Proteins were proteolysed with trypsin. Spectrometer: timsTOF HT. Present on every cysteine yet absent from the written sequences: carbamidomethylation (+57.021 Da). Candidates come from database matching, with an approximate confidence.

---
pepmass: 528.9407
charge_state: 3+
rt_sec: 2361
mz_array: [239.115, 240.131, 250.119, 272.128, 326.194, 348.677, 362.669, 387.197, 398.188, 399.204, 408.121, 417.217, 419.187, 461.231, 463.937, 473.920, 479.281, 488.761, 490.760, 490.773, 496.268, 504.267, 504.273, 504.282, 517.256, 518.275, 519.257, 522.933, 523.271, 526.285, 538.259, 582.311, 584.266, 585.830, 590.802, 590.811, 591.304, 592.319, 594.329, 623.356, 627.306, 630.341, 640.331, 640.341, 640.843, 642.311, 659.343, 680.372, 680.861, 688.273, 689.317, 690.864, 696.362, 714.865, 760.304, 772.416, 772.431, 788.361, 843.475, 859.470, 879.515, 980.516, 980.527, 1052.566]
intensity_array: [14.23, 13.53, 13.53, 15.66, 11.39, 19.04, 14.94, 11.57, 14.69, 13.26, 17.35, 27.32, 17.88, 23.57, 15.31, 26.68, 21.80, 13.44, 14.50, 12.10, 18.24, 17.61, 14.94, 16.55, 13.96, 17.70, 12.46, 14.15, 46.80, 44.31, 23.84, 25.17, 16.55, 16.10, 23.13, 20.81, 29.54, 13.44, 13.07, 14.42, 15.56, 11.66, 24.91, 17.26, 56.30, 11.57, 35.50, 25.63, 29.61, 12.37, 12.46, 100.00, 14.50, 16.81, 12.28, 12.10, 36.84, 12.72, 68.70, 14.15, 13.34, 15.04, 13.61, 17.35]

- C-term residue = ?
  The residue is arginine (R).

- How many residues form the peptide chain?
  Its length is 14 residues.

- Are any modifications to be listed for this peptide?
  No, none.

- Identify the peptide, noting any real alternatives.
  {"GFTVEAHALELQNR": "near certain, 99%"}

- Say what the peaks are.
  362.669,b7-H2O++
387.197,b4-H2O
398.188,b8-H2O++
417.217,y3
490.773,y8++
519.257,b10-H2O++
522.933,parent-H2O+++
523.271,parent-NH3+++
526.285,y9++
590.811,y10++
640.331,b12-NH3++
640.341,y11++
642.311,y5-NH3
659.343,y5
690.864,y12++
772.431,y6
843.475,y7
980.527,y8

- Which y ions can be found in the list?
  y3, y5, y6, y7, y8, y9, y10, y11 and y12.

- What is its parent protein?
  S-adenosyl-L-methionine-dependent tRNA 4-demethylwyosine synthase (NEF87_001421, A0ABY6HRE5), residues 375 to 388.